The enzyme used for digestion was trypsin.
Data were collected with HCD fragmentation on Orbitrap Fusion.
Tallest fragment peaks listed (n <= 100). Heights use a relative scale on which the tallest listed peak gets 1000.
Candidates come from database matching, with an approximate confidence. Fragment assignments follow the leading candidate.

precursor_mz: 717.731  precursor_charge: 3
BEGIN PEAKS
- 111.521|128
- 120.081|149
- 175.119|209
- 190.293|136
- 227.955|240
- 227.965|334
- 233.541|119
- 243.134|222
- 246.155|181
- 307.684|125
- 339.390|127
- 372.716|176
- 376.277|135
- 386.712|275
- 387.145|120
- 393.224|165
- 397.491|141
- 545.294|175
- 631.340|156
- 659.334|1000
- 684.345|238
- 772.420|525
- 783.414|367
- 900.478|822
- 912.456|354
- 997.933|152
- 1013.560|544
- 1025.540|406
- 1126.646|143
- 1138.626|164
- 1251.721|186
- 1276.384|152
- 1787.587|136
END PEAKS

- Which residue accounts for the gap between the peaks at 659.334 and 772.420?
  Delta = 113.086; match: leucine or isoleucine (L/I) (residue mass 113.084).

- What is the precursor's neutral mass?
  Take the m/z, subtract 1.00728, multiply what remains by 3, and you get 2150.171 Da.

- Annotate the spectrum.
  b3	659.334
b5	900.478
b6	1013.560
b4	772.420
y8	1025.540
y6	783.414
y7	912.456
y5	684.345
int. LE	243.134
y1	175.119
y2	246.155
b2	545.294
y3	393.224
y9	1138.626
a3	631.340
imm. F	120.081
b7	1126.646

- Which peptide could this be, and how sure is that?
  (tmt)-WENLQLILEVYQFAR - very high

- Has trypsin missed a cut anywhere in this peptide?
  None.